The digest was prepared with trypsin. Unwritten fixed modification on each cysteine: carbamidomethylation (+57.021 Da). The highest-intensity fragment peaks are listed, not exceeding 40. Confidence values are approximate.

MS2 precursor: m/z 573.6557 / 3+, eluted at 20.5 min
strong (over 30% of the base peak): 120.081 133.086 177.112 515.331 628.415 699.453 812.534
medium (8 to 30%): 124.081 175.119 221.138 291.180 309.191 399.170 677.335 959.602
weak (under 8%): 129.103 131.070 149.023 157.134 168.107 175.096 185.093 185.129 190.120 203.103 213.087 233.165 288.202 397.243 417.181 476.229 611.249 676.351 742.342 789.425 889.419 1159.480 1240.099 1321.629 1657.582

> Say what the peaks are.
175.119	y1+ +R
288.202	y2+ +I
515.331	y4+ +NL
628.415	y5+ +L
699.453	y6+ +A
812.534	y7+ +I
959.602	y8+ +F
213.087	b2-H2O+
742.342	b7-H2O+
889.419	b8-H2O+
203.103	a2+
157.134	internal IA-CO
185.093	internal PS
185.129	internal IA
417.181	internal TPSM
677.335	internal PSMTLF
120.081	immonium F

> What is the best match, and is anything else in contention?
ETPSMTLFIALNLIR - high

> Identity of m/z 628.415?
The signal at m/z 628.415 is annotated y5+: the last 5 residues (LNLIR), charge 1+.

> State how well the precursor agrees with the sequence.
The calculated value is m/z 573.6552, and the resulting error is +0.9 ppm.